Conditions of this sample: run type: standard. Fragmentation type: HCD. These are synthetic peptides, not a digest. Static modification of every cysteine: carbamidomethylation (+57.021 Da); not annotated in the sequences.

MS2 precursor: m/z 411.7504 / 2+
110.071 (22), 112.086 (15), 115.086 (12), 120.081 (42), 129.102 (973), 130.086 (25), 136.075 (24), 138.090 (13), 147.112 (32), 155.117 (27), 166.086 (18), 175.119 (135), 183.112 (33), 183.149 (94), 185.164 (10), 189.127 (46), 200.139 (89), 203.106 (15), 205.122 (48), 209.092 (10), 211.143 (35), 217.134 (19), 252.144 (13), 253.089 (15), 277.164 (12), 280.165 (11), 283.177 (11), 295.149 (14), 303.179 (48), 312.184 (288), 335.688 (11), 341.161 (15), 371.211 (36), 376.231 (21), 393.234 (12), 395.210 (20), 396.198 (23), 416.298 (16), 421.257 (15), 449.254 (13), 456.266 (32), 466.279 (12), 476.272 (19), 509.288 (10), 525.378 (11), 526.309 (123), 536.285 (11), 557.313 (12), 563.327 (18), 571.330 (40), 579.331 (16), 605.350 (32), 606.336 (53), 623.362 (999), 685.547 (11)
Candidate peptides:
  AKPLTHR, probability 95%
Calculated monoisotopic mass: 821.4872 Da
Intensity explained: 56%
Measured neutral mass: 821.486 Da
Interpreted peaks:
  175.119 y1
  526.309 y4
  623.362 y5
  312.184 y5 2+
  376.231 y6 2+
  200.139 b2
  295.149 y2-NH3
  395.210 y3-H2O
  396.198 y3-NH3
  509.288 y4-NH3
  605.350 y5-H2O
  606.336 y5-NH3
  303.179 y5-H2O 2+
  183.112 b2-NH3
  280.165 b3-NH3
  183.149 int(PL-CO)
  211.143 int(PL)
  449.254 int(PLTH)
  110.071 imm. H
  112.086 imm. R-NH3